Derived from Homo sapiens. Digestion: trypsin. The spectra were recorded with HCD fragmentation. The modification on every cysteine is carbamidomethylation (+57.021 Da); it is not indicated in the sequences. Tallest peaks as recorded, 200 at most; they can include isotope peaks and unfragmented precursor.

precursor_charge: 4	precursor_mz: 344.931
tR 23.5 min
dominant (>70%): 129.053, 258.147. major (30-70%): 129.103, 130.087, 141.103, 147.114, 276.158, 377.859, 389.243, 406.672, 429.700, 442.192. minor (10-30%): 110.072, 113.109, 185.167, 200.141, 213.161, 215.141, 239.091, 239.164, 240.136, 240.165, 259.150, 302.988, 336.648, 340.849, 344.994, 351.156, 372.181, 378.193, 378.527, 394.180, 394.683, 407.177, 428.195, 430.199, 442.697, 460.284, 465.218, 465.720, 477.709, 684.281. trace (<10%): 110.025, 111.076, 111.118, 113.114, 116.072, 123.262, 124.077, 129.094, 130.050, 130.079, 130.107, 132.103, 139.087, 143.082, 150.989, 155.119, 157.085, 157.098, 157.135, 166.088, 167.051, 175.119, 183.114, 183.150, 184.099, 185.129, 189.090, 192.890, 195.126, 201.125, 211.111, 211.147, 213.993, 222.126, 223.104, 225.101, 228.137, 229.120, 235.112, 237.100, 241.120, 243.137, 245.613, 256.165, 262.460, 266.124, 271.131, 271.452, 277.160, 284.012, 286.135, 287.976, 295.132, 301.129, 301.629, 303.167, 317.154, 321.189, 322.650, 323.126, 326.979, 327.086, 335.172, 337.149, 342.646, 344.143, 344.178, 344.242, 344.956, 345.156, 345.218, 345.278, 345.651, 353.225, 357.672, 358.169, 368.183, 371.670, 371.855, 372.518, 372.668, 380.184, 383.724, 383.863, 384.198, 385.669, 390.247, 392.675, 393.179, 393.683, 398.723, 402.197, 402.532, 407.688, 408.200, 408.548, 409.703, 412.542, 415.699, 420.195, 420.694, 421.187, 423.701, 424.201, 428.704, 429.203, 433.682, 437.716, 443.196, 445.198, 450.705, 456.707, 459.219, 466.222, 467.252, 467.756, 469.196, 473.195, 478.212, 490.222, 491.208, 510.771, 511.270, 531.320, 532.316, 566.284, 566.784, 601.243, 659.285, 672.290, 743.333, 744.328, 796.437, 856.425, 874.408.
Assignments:
y2-H2O 258.147
y1-H2O 129.103
y1 147.114
y2 276.158
y3 389.243
y1-NH3 130.087
y4 460.284
a2 200.141
imm. H 110.072
y9^3+ 340.849
b6-NH3^2+ 351.156
y2-H2O iso1 259.150
y7^2+ 398.723
y7 796.437
y9^2+ 510.771
y6-H2O^2+ 321.189
y9^2+ iso1 511.270
y5 531.320
y8^2+ 467.252
b8-NH3^2+ 450.705
y8^2+ iso1 467.756
b7^2+ 423.701
y3 iso1 390.247
y10-H2O^2+ iso1 566.784
internal ESHH 491.208
y10^3+ 383.863
b8^2+ 459.219
internal SHHQ 490.222
b2 228.137
b2-NH3 211.111
y3^2+ 195.126
b7^2+ iso1 424.201
y10^3+ iso1 384.198
y10-H2O^2+ 566.284
y2 iso1 277.160
internal AAI 256.165
internal HQAA 408.200
imm. H iso1 111.076
Possible sequences:
- NLESHHQAAIEK 99%
Monoisotopic mass: 1375.6844 Da | Share of listed intensity explained: 31% | Bond coverage: 9 of 11 | From protein: Pericentrin (PCNT, O95613) | Location: 407-418 | Organism: Homo sapiens | Observed mass: 1375.695 Da | Residues whose order the peaks leave open: N1-L2, H6-Q7